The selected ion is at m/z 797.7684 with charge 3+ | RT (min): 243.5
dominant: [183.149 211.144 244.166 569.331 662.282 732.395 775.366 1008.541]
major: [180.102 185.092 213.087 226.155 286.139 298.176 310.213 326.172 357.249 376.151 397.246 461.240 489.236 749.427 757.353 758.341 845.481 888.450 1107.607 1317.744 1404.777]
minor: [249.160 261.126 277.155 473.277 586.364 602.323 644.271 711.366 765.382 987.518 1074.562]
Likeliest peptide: IM(ox)DATNILVSPLVYLYPDIPK
Reliability: firm
Cleavages seen: 14 of 20; Organism: Homo sapiens; Observed mass: 2390.283 Da
Peak identities: int PL-28 183.149, int SP 185.092, int PL 211.144, int PD 213.087, y2-18 226.155, y2 244.166, int YL-28 249.160, b2 261.126, int YL 277.155, int SPL 298.176, int PLV 310.213, int PDI 326.172, y3 357.249, b3 376.151, int LVSP 397.246, int PLVY 473.277, int LYPD 489.236, y5 569.331, int PLVYL 586.364, b6-18 644.271, b6 662.282, b7-64 711.366, y6 732.395, int PLVYLY 749.427, b7-18 757.353, b7-17 758.341, b7 775.366, y7 845.481, b8 888.450, b9 987.518, y8 1008.541, y9 1107.607, y11 1317.744, y12 1404.777

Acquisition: Taxonomy: Homo sapiens. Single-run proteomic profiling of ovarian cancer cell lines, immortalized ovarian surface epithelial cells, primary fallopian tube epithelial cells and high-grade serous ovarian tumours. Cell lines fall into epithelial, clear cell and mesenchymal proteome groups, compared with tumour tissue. Sample details: material: cell line; strain: OVCAR5. Proteins were subjected to digestion with trypsin. Fragmentation | HCD.